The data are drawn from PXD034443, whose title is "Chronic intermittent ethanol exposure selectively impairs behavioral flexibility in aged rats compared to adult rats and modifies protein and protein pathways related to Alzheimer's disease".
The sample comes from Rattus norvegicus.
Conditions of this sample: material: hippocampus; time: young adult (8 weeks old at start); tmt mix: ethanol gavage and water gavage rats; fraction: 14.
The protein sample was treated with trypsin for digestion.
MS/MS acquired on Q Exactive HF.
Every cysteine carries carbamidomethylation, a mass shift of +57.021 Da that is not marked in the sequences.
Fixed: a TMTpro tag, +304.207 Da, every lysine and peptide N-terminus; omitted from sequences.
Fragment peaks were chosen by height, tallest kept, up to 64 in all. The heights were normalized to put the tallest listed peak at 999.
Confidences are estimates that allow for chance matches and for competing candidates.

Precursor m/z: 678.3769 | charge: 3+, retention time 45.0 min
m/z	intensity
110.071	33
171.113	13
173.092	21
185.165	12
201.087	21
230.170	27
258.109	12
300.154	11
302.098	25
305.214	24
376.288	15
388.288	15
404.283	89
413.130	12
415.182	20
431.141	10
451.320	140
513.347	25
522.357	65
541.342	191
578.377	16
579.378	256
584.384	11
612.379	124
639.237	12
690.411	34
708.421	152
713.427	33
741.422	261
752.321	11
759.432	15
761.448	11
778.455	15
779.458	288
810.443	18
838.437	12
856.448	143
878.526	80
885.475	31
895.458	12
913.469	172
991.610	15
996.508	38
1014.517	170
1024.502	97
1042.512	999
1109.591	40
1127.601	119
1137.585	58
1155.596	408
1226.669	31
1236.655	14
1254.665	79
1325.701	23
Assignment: VHAEN(+0.98)GELVAEGAK (near certain)
Mods: deamidation on N5
Chemical formula: C76[13C]14H147N19[15N]4O29
Calculated mass: 2032.1086 Da
Bonds covered: 13 of 13
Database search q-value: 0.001
Protein match: Dihydropyrimidinase-related protein 5 (Dpysl5, Q9JHU0)
Neutral mass: 2032.109 Da
Stretches of unproven order: none
Fragment assignments:
110.071  H immonium
171.113  internal VA
173.092  internal AE-CO
201.087  internal AE
258.109  internal AEG
300.154  internal GEL
302.098  internal EN(+0.98)G
305.214  tag ion
376.288  a(1)
404.283  b(1)
415.182  internal N(+0.98)GEL
431.141  internal EN(+0.98)GE
451.320  y(1)
513.347  a(2)
522.357  y(2)
541.342  b(2)
579.378  y(3)
584.384  a(3)
612.379  b(3)
690.411  y(4)-H2O
708.421  y(4)
713.427  a(4)
741.422  b(4)
761.448  y(5)-H2O
779.458  y(5)
838.437  b(5)-H2O
856.448  b(5)
878.526  y(6)
885.475  a(6)
895.458  b(6)-H2O
913.469  b(6)
991.610  y(7)
1014.517  a(7)
1024.502  b(7)-H2O
1042.512  b(7)
1127.601  a(8)
1137.585  b(8)-H2O
1155.596  b(8)
1226.669  a(9)
1236.655  b(9)-H2O
1254.665  b(9)
1325.701  b(10)